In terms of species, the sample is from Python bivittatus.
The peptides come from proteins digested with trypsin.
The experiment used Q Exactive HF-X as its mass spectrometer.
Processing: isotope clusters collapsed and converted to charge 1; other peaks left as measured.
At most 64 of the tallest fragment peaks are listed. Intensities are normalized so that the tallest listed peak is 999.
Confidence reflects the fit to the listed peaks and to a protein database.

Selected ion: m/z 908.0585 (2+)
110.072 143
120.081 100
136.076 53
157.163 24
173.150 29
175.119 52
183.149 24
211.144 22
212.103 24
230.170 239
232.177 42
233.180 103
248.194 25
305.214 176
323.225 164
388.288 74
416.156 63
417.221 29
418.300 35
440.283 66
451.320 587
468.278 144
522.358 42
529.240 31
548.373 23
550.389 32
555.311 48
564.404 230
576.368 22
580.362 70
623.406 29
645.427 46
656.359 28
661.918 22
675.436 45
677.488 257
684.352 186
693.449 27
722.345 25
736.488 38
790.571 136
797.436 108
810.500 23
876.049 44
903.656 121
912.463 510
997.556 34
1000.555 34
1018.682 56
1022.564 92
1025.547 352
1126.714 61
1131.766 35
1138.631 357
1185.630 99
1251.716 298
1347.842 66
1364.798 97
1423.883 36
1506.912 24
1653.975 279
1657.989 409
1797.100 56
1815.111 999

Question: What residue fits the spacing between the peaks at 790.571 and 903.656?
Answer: A residue mass of 113.084, that of leucine or isoleucine (L/I), matches the observed gap of 113.085.

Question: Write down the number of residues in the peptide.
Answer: Length: 10 residues.

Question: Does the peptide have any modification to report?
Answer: Yes (a TMTpro tag on the N-terminus and a TMTpro tag on K10).

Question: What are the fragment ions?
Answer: [(451.32, "y1"), (564.40, "y2"), (677.49, "y3"), (790.57, "y4"), (903.66, "y5"), (1018.68, "y6"), (1131.77, "y7"), (1347.84, "y9"), (468.28, "b1"), (555.31, "b2"), (684.35, "b3"), (797.44, "b4"), (912.46, "b5"), (1025.55, "b6"), (1138.63, "b7"), (1251.72, "b8"), (1364.80, "b9"), (440.28, "a1"), (656.36, "a3"), (997.56, "a6"), (1815.11, "precursor"), (136.08, "Imm-Y"), (305.21, "cleaved tag")]

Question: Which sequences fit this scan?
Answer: [TMTpro]-YSEIDIILLK[TMTpro]
How sure: high

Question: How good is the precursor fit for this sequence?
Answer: The theoretical value, m/z 908.0598, yields a relative error of -1.4 ppm.

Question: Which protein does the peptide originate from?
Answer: Transportin-1 (TNPO1, A0A9F2R714), residues 310 to 319 (other genes whose proteins hold it: 1).